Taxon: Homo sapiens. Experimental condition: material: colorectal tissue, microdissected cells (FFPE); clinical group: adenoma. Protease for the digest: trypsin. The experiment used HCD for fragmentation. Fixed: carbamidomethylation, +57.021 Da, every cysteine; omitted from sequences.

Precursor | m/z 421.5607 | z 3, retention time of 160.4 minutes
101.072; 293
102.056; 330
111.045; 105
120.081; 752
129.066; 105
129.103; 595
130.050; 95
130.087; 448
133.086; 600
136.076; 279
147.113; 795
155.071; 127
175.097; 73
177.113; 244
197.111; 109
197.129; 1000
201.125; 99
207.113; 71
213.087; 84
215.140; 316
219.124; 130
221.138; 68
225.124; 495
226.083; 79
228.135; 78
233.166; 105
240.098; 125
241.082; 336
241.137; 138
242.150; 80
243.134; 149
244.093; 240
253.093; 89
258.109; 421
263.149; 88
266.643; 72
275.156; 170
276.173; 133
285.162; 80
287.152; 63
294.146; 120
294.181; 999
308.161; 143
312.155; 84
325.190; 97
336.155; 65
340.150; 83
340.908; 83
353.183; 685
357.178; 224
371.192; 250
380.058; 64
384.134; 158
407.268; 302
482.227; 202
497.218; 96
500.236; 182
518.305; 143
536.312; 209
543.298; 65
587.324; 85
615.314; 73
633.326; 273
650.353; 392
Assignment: ELQELNELFK
Posterior probability: 0.99
Modifications: none | Molecular formula: C57H91N13O19 | Bonds covered: 8 of 9 | Protein match: Zinc finger CCCH domain-containing protein 15 (ZC3H15, Q8WU90) | Organism: Homo sapiens | Measured neutral mass: 1261.660 Da | Order not shown by the fragments: E1-L2
Peak annotations:
147.113 → y1
294.181 → y2
407.268 → y3
536.312 → y4
650.353 → y5
243.134 → b2
371.192 → b3
500.236 → b4
129.103 → y1-H2O
130.087 → y1-NH3
276.173 → y2-H2O
633.326 → y5-NH3
225.124 → b2-H2O
353.183 → b3-H2O
482.227 → b4-H2O
102.056 → a1
215.140 → a2
226.083 → internal NE-H2O
228.135 → internal LN
240.098 → internal QE-H2O
242.150 → internal LQ
244.093 → internal NE
258.109 → internal QE
357.178 → internal ELN
101.072 → imm Q
120.081 → imm F